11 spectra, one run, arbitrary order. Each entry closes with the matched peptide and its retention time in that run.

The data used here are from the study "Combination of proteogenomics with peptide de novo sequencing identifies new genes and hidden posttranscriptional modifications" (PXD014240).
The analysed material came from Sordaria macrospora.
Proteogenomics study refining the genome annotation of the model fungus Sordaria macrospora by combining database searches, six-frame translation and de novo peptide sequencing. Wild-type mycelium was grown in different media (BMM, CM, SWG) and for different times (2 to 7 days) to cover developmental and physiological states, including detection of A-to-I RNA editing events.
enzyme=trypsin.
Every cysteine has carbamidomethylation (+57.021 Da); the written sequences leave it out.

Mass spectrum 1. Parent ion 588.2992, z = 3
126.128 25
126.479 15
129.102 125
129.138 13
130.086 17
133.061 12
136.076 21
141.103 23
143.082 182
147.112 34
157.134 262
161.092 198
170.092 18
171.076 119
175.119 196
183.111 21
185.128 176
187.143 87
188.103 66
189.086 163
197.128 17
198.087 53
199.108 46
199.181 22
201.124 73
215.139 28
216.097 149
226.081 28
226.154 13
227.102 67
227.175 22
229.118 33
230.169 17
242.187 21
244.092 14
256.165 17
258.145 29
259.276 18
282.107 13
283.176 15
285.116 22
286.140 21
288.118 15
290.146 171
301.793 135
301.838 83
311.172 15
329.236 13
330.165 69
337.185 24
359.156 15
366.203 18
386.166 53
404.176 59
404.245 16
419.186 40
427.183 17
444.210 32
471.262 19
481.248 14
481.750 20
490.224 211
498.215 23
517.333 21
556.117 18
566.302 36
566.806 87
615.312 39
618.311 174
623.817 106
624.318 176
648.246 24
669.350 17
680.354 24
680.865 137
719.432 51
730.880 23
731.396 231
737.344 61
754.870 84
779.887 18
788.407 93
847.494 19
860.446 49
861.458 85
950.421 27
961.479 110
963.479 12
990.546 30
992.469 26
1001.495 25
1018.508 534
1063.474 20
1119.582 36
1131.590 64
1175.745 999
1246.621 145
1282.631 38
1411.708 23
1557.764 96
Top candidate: STNTLDLGTELKAEDR, 99%
Identified fragments: a2+ at 161.092, b2-H2O+ at 171.076, y1+ at 175.119, b2+ at 189.086, b3-H2O+ at 285.116, DLG internal at 286.140, GTE internal at 288.118, y2+ at 290.146, TLD internal at 330.165, y6++ at 366.203, b4-H2O+ at 386.166, b4+ at 404.176, y3+ at 419.186, y8++ at 481.248, y4+ at 490.224, y10++ at 566.302, y5+ at 618.311, y11++ at 623.817, y12++ at 680.354, y13++ at 730.880, y6+ at 731.396, y7+ at 860.446, y8+ at 961.479, y9-NH3+ at 1001.495, y9+ at 1018.508, y10+ at 1131.590, y11+ at 1246.621, y14-NH3+ at 1557.764
Looks chimeric with: ALAPEYEEAATTLKEK, 3+, precursor 588.64. Ions: y1+ at 147.112, b2+ at 185.128, b3+ at 256.165, y3+ at 404.245, y4+ at 517.333, y9+ at 990.546, y10+ at 1119.582
Elution time: 40.7 minutes

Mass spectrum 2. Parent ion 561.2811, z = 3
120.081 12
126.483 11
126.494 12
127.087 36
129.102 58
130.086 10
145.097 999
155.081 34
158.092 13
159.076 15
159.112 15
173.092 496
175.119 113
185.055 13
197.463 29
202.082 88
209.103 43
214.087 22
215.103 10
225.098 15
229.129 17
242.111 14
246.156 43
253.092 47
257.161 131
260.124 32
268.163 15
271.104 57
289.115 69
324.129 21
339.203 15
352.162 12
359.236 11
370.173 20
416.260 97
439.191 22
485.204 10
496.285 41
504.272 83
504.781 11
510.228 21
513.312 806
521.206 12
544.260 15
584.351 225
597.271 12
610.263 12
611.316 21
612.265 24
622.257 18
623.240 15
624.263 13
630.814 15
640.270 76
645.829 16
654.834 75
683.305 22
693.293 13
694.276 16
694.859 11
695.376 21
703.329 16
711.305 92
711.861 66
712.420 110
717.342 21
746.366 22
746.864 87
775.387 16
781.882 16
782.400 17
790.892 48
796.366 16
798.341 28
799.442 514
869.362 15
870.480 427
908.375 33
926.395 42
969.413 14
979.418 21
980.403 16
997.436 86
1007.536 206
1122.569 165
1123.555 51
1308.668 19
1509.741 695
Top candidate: TASNSVDHASQAPGIAR, 99%
Identified fragments: a2+ at 145.097, b2-H2O+ at 155.081, y1-NH3+ at 158.092, AS internal at 159.076, b2+ at 173.092, y1+ at 175.119, SN internal at 202.082, HA internal at 209.103, VD internal at 215.103, DH-CO internal at 225.098, y2-NH3+ at 229.129, b3-H2O+ at 242.111, y2+ at 246.156, DH internal at 253.092, y5++ at 257.161, b3+ at 260.124, PGI internal at 268.163, SNS-H2O internal at 271.104, SNS internal at 289.115, DHA internal at 324.129, APGI internal at 339.203, VDH internal at 352.162, y3+ at 359.236, y4+ at 416.260, SVDH internal at 439.191, y5-NH3+ at 496.285, y10++ at 504.272, y5+ at 513.312, y6+ at 584.351, y12++ at 611.316, y13-H2O++ at 645.829, y13++ at 654.834, y14++ at 711.861, y15-H2O++ at 746.366, y15-NH3++ at 746.864, y16-H2O++ at 781.882, y16++ at 790.892, y8+ at 799.442, y9+ at 870.480, y10+ at 1007.536, y11+ at 1122.569, y13+ at 1308.668, y15+ at 1509.741
Elution time: 12.7 minutes

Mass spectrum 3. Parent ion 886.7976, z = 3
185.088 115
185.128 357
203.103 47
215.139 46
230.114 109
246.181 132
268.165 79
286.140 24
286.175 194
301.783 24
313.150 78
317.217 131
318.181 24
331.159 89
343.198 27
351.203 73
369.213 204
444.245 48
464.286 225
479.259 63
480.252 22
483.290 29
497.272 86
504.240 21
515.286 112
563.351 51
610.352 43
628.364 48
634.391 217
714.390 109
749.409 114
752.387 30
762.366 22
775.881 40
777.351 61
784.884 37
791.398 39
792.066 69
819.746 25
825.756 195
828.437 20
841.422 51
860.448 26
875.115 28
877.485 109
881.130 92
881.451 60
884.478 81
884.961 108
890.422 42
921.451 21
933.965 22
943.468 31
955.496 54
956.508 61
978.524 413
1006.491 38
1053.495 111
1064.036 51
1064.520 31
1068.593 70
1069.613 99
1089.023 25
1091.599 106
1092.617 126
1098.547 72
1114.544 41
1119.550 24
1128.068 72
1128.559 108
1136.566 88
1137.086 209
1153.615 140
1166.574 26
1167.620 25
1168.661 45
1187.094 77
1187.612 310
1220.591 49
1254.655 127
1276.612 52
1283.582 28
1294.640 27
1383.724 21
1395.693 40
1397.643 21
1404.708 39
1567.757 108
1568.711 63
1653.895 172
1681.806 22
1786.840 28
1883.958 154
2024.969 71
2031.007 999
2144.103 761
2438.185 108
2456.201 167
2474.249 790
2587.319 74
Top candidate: ALTTQIFDDRDKYLTQDAVFAVK, 99%
Identified fragments: b2+ at 185.128, TT internal at 203.103, LT internal at 215.139, TQ internal at 230.114, y2+ at 246.181, b3-H2O+ at 268.165, DAV internal at 286.140, b3+ at 286.175, TTQ-H2O internal at 313.150, y3+ at 317.217, AVF internal at 318.181, TTQ internal at 331.159, TQI internal at 343.198, b4-H2O+ at 369.213, LTTQ internal at 444.245, y4+ at 464.286, b5-H2O+ at 497.272, QIFD internal at 504.240, b5+ at 515.286, y5+ at 563.351, b6-H2O+ at 610.352, b6+ at 628.364, y6+ at 634.391, y7+ at 749.409, b13-NH3++ at 775.881, y8-NH3+ at 860.448, y8+ at 877.485, prec-NH3+++ at 881.130, y15++ at 884.961, y16-NH3++ at 933.965, b16++ at 955.496, y9+ at 978.524, y18-NH3++ at 1064.036, y10+ at 1091.599, y19-NH3++ at 1128.068, y19++ at 1136.566, y20++ at 1187.094, y11+ at 1254.655, b11+ at 1276.612, b12+ at 1404.708, b13+ at 1567.757, y14+ at 1653.895, y16+ at 1883.958, b17+ at 2024.969, y17+ at 2031.007, y18+ at 2144.103, y21-H2O+ at 2456.201, y21+ at 2474.249, y22+ at 2587.319
Elution time: 67.3 minutes

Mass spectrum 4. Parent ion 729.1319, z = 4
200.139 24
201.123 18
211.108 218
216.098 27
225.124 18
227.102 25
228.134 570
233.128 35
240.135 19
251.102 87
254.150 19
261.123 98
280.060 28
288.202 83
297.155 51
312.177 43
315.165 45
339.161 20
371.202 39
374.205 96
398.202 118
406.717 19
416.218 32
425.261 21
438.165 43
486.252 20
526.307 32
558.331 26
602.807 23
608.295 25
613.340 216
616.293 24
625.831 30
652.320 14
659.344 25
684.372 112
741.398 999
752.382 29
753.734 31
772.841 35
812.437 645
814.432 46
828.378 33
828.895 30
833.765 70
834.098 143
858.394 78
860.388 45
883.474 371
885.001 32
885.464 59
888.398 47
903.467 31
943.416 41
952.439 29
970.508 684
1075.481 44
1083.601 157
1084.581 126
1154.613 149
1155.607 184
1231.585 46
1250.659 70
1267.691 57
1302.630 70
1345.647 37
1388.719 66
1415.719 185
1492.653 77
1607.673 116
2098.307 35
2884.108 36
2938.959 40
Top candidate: VQSTPGSSSGQEKPYIIAISAAGASTLHR, 99%
Identified fragments: a2+ at 200.139, IS internal at 201.123, b2-NH3+ at 211.108, QS internal at 216.098, b2+ at 228.134, PY-CO internal at 233.128, PY internal at 261.123, b3-H2O+ at 297.155, y2+ at 312.177, b3+ at 315.165, y7++ at 371.202, PYI internal at 374.205, b4-H2O+ at 398.202, y8++ at 406.717, b4+ at 416.218, y3+ at 425.261, y4+ at 526.307, PYIIA internal at 558.331, y5+ at 613.340, y6+ at 684.372, y7+ at 741.398, y8+ at 812.437, y9+ at 883.474, y17++ at 885.001, b10+ at 888.398, y10+ at 970.508, y11+ at 1083.601, y12+ at 1154.613, y12+ isotope at 1155.607, y13+ at 1267.691
Elution time: 52.1 minutes

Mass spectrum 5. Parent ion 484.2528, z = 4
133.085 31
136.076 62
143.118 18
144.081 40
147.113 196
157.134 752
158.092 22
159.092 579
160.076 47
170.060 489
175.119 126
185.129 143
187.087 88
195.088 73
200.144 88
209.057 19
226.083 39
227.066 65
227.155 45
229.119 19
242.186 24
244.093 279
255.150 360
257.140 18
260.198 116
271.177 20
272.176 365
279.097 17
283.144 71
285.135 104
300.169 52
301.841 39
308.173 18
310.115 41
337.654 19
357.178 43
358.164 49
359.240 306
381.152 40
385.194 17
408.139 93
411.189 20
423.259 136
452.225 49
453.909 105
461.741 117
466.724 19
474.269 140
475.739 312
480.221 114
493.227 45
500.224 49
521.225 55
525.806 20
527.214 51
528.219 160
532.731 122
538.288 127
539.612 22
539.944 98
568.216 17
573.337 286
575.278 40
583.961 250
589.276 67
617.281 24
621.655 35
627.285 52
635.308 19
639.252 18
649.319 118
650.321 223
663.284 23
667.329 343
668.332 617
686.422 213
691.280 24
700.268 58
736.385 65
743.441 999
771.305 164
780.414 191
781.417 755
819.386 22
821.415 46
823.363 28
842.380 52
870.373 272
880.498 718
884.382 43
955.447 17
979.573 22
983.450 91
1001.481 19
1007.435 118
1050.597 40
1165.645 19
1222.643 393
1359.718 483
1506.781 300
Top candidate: ALDQFHGDAVHGLVDALR, 99%
Identified fragments: a2+ at 157.134, y1-NH3+ at 158.092, y1+ at 175.119, b2+ at 185.129, GDA internal at 244.093, y2-NH3+ at 271.177, AVH internal at 308.173, HGD internal at 310.115, LDQ internal at 357.178, y3+ at 359.240, HGDA internal at 381.152, b4-NH3+ at 411.189, y13+++ at 453.909, y4+ at 474.269, y10++ at 525.806, DQFH internal at 528.219, y5+ at 573.337, b5+ at 575.278, y16+++ at 583.961, y17+++ at 621.655, y6+ at 686.422, y7+ at 743.441, y8+ at 880.498, b8+ at 884.382, y9+ at 979.573, y10+ at 1050.597, y11+ at 1165.645, y12+ at 1222.643, y13+ at 1359.718, y14+ at 1506.781
Looks chimeric with: WLEDYLK, 2+, precursor 483.75. Ions: y1+ at 147.113, y2+ at 260.198, b2+ at 300.169, y3+ at 423.259, y4+ at 538.288, y5+ at 667.329, y6+ at 780.414
Elution time: 56.5 minutes

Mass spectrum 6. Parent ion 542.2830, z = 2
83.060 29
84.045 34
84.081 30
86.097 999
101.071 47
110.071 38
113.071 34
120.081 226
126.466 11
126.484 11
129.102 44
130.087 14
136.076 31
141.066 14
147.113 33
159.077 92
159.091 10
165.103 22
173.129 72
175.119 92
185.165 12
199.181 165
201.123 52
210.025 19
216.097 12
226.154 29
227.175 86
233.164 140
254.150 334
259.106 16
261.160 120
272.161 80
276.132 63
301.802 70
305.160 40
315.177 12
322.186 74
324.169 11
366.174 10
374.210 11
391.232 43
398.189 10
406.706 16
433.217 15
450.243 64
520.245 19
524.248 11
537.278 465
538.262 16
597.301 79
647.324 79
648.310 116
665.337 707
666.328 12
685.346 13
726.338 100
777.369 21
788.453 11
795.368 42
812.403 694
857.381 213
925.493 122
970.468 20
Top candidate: ASLFQSQFR, 99%
Identified fragments: imm. Q-NH3 at 84.045, imm. L/I at 86.097, imm. Q at 101.071, imm. F at 120.081, b2-H2O+ at 141.066, b2+ at 159.077, SL-CO internal at 173.129, y1+ at 175.119, SL internal at 201.123, QS internal at 216.097, LF-CO internal at 233.164, b3-H2O+ at 254.150, LF internal at 261.160, b3+ at 272.161, FQ internal at 276.132, y2-NH3+ at 305.160, y2+ at 322.186, y5-H2O++ at 324.169, y6-NH3++ at 398.189, y6++ at 406.706, y3-NH3+ at 433.217, y3+ at 450.243, y4-NH3+ at 520.245, y4+ at 537.278, y5-H2O+ at 647.324, y5-NH3+ at 648.310, y5+ at 665.337, y6-NH3+ at 795.368, y6+ at 812.403, y7+ at 925.493
Elution time: 41.7 minutes

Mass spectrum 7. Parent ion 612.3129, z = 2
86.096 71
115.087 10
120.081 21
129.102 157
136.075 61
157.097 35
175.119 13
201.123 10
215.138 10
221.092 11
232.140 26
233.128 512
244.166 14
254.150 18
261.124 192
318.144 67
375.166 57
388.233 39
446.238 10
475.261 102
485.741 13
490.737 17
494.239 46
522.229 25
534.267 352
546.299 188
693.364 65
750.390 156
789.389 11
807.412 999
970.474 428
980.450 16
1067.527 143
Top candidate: GVPYGGFASGVGR, 99%
Identified fragments: imm. F at 120.081, a2+ at 129.102, imm. Y at 136.075, b2+ at 157.097, y1+ at 175.119, YG internal at 221.092, y2+ at 232.140, PY-CO internal at 233.128, b3+ at 254.150, PY internal at 261.124, PYG internal at 318.144, PYGG internal at 375.166, y4+ at 388.233, y5+ at 475.261, y10++ at 485.741, y11++ at 534.267, y6+ at 546.299, y7+ at 693.364, y8+ at 750.390, y9+ at 807.412, y10+ at 970.474, y11+ at 1067.527
Elution time: 41.9 minutes

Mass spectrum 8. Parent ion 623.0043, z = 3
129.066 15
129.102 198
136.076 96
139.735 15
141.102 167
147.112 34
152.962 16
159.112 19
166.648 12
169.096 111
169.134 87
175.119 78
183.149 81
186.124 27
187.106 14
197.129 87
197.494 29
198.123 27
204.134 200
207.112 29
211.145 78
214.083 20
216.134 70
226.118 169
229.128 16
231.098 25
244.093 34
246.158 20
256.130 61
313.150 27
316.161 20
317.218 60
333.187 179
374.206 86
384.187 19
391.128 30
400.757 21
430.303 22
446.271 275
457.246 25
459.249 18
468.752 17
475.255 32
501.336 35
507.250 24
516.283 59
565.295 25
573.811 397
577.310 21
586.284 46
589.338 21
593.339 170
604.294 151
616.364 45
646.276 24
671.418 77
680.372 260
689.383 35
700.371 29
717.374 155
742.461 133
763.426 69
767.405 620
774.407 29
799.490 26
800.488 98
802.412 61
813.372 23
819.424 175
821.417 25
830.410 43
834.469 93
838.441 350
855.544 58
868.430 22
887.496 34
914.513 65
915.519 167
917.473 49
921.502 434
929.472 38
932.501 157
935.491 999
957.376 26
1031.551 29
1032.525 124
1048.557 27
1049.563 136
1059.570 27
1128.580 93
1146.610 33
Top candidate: SKPLYTELPASSFLSAR, 99%
Identified fragments: imm. Y at 136.076, PA-CO internal at 141.102, PA internal at 169.096, y1+ at 175.119, PL-CO internal at 183.149, b2-H2O+ at 198.123, PL internal at 211.145, b2+ at 216.134, y2-NH3+ at 229.128, TE internal at 231.098, y2+ at 246.158, PAS internal at 256.130, y3-NH3+ at 316.161, y3+ at 333.187, PLY internal at 374.206, y4+ at 446.271, y9-H2O++ at 459.249, PLYT internal at 475.255, y10-NH3++ at 516.283, b5+ at 589.338, y5+ at 593.339, PLYTE internal at 604.294, y6+ at 680.372, y7+ at 767.405, b7+ at 819.424, y8-NH3+ at 821.417, y8+ at 838.441, y9-H2O+ at 917.473, b8+ at 932.501, y9+ at 935.491, y10-NH3+ at 1031.551
Looks chimeric with: VPQSAFDALIGK, 2+, precursor 623.35. Ions: y1+ at 147.112, b2+ at 197.129, y2+ at 204.134, y3+ at 317.218, y4+ at 430.303, y5+ at 501.336, y6+ at 616.364, y8+ at 834.469, y9+ at 921.502, b9+ at 929.472, y10+ at 1049.563, y11+ at 1146.610
Elution time: 60.2 minutes

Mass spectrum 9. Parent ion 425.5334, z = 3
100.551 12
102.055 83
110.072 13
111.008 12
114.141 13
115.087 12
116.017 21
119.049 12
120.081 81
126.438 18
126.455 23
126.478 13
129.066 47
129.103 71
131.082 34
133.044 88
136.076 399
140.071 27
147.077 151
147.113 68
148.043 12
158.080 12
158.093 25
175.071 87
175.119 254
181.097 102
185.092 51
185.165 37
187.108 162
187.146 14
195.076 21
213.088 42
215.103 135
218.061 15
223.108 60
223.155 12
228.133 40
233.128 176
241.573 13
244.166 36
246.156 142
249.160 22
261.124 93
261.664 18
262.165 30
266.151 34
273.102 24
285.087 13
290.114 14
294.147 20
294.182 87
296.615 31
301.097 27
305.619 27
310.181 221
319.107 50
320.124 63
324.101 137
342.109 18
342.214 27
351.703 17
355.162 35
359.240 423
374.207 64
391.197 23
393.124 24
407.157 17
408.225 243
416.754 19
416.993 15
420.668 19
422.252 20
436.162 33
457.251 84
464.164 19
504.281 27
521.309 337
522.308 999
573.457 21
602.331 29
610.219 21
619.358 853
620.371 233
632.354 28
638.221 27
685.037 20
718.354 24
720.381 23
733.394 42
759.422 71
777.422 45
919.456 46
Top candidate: SSYCGTPYLAR, 99%
Identified fragments: imm. C(cam) at 133.044, imm. Y at 136.076, a2+ at 147.077, y1-NH3+ at 158.093, b2+ at 175.071, y1+ at 175.119, CG internal at 218.061, PY-CO internal at 233.128, y2+ at 246.156, PY internal at 261.124, CGT-H2O internal at 301.097, y5++ at 310.181, CGT internal at 319.107, b3-H2O+ at 320.124, YC internal at 324.101, y3-NH3+ at 342.214, y6-H2O++ at 351.703, y3+ at 359.240, PYL internal at 374.207, y4+ at 522.308, y5-NH3+ at 602.331, y5+ at 619.358, b6-H2O+ at 638.221, y7-H2O+ at 759.422, y7+ at 777.422, y8-H2O+ at 919.456
Elution time: 30.2 minutes

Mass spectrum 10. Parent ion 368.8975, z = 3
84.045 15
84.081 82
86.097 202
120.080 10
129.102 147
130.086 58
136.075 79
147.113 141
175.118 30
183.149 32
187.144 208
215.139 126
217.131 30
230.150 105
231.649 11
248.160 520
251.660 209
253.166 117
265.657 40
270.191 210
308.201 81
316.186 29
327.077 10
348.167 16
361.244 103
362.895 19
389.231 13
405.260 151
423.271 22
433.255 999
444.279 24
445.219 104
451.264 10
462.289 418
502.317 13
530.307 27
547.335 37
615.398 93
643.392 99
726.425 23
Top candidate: LRYPITITK, 99%
Identified fragments: imm. K-NH3 at 84.081, imm. L/I at 86.097, y1-H2O+ at 129.102, y1-NH3+ at 130.086, imm. Y at 136.075, y1+ at 147.113, IT-CO internal at 187.144, IT internal at 215.139, b3++ at 217.131, y2-H2O+ at 230.150, y4++ at 231.649, y2+ at 248.160, b2-NH3+ at 253.166, b4++ at 265.657, b2+ at 270.191, TIT internal at 316.186, y3+ at 361.244, prec-H2O+++ at 362.895, a3+ at 405.260, b3+ at 433.255, y4-H2O+ at 444.279, y4+ at 462.289, b4+ at 530.307, a5+ at 615.398, b5+ at 643.392, b6-H2O+ at 726.425
Elution time: 33.1 minutes

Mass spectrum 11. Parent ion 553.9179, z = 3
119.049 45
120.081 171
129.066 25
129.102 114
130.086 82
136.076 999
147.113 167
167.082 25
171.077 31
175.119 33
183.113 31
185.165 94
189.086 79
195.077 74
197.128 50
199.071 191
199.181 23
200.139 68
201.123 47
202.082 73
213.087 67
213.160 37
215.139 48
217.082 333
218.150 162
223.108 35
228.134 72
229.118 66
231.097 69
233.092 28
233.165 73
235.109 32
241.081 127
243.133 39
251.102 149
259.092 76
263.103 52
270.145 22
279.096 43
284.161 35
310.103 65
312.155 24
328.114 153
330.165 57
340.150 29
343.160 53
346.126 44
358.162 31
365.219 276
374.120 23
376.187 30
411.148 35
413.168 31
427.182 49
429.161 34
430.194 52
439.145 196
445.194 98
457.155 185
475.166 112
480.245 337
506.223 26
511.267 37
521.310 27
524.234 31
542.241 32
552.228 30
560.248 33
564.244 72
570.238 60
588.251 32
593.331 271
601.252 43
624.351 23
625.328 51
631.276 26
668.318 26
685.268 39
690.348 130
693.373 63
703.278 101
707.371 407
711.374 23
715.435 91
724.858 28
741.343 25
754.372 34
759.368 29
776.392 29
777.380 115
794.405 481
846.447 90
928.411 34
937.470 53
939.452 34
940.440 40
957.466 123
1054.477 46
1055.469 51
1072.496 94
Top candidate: EESEIDYSNLDFAK, 99%
Identified fragments: imm. F at 120.081, y1-H2O+ at 129.102, y1-NH3+ at 130.086, imm. Y at 136.076, y1+ at 147.113, y3++ at 183.113, ES-CO internal at 189.086, ES-H2O internal at 199.071, y2-H2O+ at 200.139, y2-NH3+ at 201.123, SN internal at 202.082, EI-CO internal at 215.139, ES internal at 217.082, y2+ at 218.150, YS-CO internal at 223.108, NL internal at 228.134, ID internal at 229.118, a2+ at 231.097, YS-H2O internal at 233.092, DF-CO internal at 235.109, b2-H2O+ at 241.081, EI internal at 243.133, YS internal at 251.102, b2+ at 259.092, DF internal at 263.103, DY internal at 279.096, SEI-H2O internal at 312.155, b3-H2O+ at 328.114, SEI internal at 330.165, EID-H2O internal at 340.150, NLD internal at 343.160, b3+ at 346.126, EID internal at 358.162, y3+ at 365.219, LDF internal at 376.187, SNLD internal at 430.194, SEID internal at 445.194, b4-H2O+ at 457.155, b4+ at 475.166, y4+ at 480.245, b5-H2O+ at 570.238, b5+ at 588.251, y5+ at 593.331, b6-H2O+ at 685.268, y6-NH3+ at 690.348, b6+ at 703.278, y6+ at 707.371, y7-H2O+ at 776.392, y7-NH3+ at 777.380, y7+ at 794.405, y8-H2O+ at 939.452, y8-NH3+ at 940.440, y8+ at 957.466, y9-H2O+ at 1054.477, y9-NH3+ at 1055.469, y9+ at 1072.496
Elution time: 56.8 minutes